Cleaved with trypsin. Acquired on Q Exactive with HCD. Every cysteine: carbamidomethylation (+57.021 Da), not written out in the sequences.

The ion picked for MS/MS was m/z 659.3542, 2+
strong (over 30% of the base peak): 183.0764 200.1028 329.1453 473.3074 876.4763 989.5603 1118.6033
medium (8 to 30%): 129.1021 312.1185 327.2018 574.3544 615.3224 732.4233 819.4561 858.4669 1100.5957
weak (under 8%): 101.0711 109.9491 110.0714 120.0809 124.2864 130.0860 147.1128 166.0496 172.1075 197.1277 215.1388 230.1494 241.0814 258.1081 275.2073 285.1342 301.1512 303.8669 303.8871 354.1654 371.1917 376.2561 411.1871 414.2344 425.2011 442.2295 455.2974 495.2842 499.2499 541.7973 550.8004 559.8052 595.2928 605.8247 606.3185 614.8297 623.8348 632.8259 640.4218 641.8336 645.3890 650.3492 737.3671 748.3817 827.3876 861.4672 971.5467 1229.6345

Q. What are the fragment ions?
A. 147.1128 = y1 +K, 275.2073 = y2 +K, 376.2561 = y3 +T, 473.3074 = y4 +P, 574.3544 = y5 +T, 645.3890 = y6 +A, 732.4233 = y7 +S, 819.4561 = y8 +S, 876.4763 = y9 +G, 989.5603 = y10 +L, 495.2842 = y10++, 1118.6033 = y11 +E, 559.8052 = y11++, 623.8348 = y12++ +Q, 200.1028 = b2 +AQ, 329.1453 = b3 +E, 442.2295 = b4 +L, 499.2499 = b5 +G, 129.1021 = y1-H2O, 130.0860 = y1-NH3, 455.2974 = y4-H2O, 858.4669 = y9-H2O, 971.5467 = y10-H2O, 1100.5957 = y11-H2O, 550.8004 = y11-H2O++, 1229.6345 = y12-NH3, 614.8297 = y12-H2O++, 615.3224 = y12-NH3++, 183.0764 = b2-NH3, 312.1185 = b3-NH3, 425.2011 = b4-NH3, 827.3876 = b9-H2O, 172.1075 = a2, 301.1512 = a3, 414.2344 = a4, 650.3492 = precursor-H2O++, 230.1494 = internal-TK, 258.1081 = internal-QE, 327.2018 = internal-PTK, 371.1917 = internal-QEL, 101.0711 = Q immonium

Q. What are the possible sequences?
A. AQELGSSATPTKK [0.99]

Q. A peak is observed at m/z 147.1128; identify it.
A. The ion y1 accounts for m/z 147.1128: the last residue (K), charge 1+.